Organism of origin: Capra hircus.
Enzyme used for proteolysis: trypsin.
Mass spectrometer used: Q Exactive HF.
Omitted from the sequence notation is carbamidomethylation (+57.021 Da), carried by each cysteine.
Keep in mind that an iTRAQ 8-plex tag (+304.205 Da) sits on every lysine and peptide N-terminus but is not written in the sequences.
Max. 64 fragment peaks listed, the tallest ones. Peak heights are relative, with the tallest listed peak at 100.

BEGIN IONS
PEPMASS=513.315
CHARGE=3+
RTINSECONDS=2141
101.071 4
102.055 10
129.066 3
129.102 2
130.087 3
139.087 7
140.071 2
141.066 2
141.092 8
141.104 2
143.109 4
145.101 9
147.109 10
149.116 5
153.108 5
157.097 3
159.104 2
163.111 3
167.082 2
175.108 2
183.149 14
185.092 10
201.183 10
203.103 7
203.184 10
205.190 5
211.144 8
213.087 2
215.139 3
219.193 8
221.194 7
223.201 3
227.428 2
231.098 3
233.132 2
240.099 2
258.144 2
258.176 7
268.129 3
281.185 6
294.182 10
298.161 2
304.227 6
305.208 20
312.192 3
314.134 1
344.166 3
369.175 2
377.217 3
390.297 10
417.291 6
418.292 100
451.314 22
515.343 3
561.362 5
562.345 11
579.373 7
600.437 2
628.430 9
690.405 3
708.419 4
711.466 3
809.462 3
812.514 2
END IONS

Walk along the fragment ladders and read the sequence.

The precursor at m/z 513.315 with charge 3+ has a neutral mass of 1536.923 Da.

With water plus a proton (19.018) as the starting point, the y ladder from the C-terminus reads:
y1 451.314: +432.296 = K(+304.21)
y2 579.373: +128.059 = Q
y3 708.419: +129.046 = E
y4 809.462: +101.043 = T
The whole peptide (MH+) lies 728.47 above the last y ion, matching a stretch of undetermined residues

b ladder (N-terminus first), start = proton (1.007):
b1 418.292: +417.285 = L/I with the terminal +304.21
b2 515.343: +97.051 = P
b3 628.430: +113.087 = L/I

Joining the ladders at b 628.430 and y 809.462: 101.05 = T

Spectrum assigned to IPLTTEQK (calc. 1536.934 Da). The steps do not tell L from I, so the letters chosen there are not shown by the ladders.

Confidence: 99%
Fragment assignments: 451.31: y(1), 579.37: y(2), 708.42: y(3), 809.46: y(4), 418.29: b(1), 515.34: b(2), 628.43: b(3), 561.36: y(2)-H2O, 562.35: y(2)-NH3, 690.41: y(3)-H2O, 711.47: b(4)-H2O, 812.51: b(5)-H2O, 390.30: a(1), 600.44: a(3), 175.11: int. TT-CO, 183.15: int. PL-CO, 185.09: int. TT-H2O, 203.10: int. TT, 211.14: int. PL, 213.09: int. TE-H2O, 215.14: int. LT, 231.10: int. TE, 294.18: int. PLT-H2O, 312.19: int. PLT, 101.07: Imm-Q, 102.06: Imm-E, 305.21: tag ion